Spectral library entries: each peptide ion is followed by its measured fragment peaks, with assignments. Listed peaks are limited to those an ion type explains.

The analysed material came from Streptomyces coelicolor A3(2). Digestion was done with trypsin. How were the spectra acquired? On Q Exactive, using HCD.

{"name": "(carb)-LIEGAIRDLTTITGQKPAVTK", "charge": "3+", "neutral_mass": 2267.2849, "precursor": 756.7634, "msms": [[129.1013, 100, "a1"], [130.0857, 12, "y1-NH3"], [141.1010, 7, "internal PA-CO"], [147.1121, 20, "y1"], [157.0964, 35, "b1"], [169.0964, 26, "internal PA"], [187.1437, 7, "internal LT-CO"], [197.1279, 6, "internal LT-H2O"], [201.1236, 8, "y4-NH3^2+"], [215.1382, 5, "internal LT"], [243.1325, 8, "internal IE"], [248.1595, 27, "y2"], [268.1647, 11, "internal PAV"], [270.1799, 20, "b2"], [369.2109, 5, "internal PAVT"], [456.2436, 6, "b4"], [465.2712, 6, "y9^2+"], [515.3133, 52, "y5"], [643.4109, 7, "y6"], [828.4885, 18, "y8"], [929.5278, 25, "y9"], [935.5352, 9, "y18^2+"], [1000.0549, 27, "y19^2+"], [1056.5975, 9, "y20^2+"]]}
Confidence: 90%

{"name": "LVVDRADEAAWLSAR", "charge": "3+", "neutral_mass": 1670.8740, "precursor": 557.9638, "msms": [[102.0547, 29, "imm E"], [112.0863, 23, "imm R-NH3"], [158.0913, 37, "y1-NH3"], [159.0903, 73, "imm W"], [175.1177, 100, "y1"], [185.1635, 80, "a2"], [213.1582, 30, "b2"], [333.1848, 65, "y3"], [371.2000, 8, "internal VDR"], [446.2689, 39, "y4"], [623.3125, 8, "y11^2+"], [623.8155, 8, "y11^2+ M+1"], [632.3476, 21, "y5"], [703.3830, 10, "y6"], [730.3632, 73, "y13^2+"], [769.4097, 11, "b7"], [779.8975, 10, "y14^2+"], [898.4641, 12, "b8"], [903.4586, 8, "y8"], [1040.5229, 13, "b10"]]}
Confidence: 99%

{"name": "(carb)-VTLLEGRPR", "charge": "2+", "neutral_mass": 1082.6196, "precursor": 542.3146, "msms": [[102.0551, 26, "imm E"], [112.0866, 10, "imm R-NH3"], [115.0860, 40, "a1"], [143.0804, 8, "b1"], [158.0919, 26, "y1-NH3"], [175.1177, 100, "y1"], [226.1174, 10, "b2-H2O"], [244.1278, 7, "b2"], [255.1438, 49, "y2-NH3"], [272.1699, 31, "y2"], [812.4594, 8, "b7"]]}
Confidence: 90%